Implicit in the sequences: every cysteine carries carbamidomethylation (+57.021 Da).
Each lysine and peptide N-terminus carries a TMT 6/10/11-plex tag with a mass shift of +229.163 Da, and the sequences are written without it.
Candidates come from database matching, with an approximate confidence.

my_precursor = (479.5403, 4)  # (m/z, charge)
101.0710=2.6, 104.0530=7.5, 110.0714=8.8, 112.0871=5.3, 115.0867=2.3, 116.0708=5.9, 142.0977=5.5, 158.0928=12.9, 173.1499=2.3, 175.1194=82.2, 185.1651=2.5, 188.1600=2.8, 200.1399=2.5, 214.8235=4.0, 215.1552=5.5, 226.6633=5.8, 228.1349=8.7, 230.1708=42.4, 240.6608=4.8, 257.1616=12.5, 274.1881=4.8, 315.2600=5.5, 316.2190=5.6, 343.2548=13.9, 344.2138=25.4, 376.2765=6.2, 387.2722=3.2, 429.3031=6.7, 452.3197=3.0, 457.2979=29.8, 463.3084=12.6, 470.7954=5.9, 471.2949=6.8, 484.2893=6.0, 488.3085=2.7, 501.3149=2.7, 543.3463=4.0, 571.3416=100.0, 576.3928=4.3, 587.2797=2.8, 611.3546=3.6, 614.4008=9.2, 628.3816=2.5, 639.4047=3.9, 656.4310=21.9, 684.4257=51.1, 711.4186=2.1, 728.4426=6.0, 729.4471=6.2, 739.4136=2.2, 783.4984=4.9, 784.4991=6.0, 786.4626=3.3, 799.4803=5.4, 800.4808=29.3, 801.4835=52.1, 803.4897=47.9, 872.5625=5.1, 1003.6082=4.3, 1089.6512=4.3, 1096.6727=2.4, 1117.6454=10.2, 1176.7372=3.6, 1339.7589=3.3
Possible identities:
1. IHMQKQDLSK (fairly high, 90%)
Calculated mass: 1914.1329 Da
Share of listed intensity explained: 17%
Backbone bonds with an ion: 8 of 9
Protein: Ribosome production factor 2 homolog (RPF2, Q9H7B2)
Residues: 266-275
Taxon: Homo sapiens
Residues whose order the peaks leave open: Q6-D7
Matched peaks:
Q immonium 101.0710
M immonium 104.0530
H immonium 110.0714
tag ion 230.1708
b(2)^2 240.6608
a(1) 315.2600
b(1) 343.2548
y(1) 376.2765
a(2) 452.3197
y(2) 463.3084
y(3) 576.3928
b(3) 611.3546
a(4) 711.4186
b(4) 739.4136
b(5) 1096.6727
y(6) 1176.7372
b(7) 1339.7589

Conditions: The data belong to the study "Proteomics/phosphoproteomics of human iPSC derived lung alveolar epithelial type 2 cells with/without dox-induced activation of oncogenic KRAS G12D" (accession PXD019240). Taxon: Homo sapiens. Peptides were produced with trypsin as the protease. Instrument used: Q Exactive HF-X. Peaks come from MaxQuant's processed lists, in which most multiply charged fragments are given as 1+.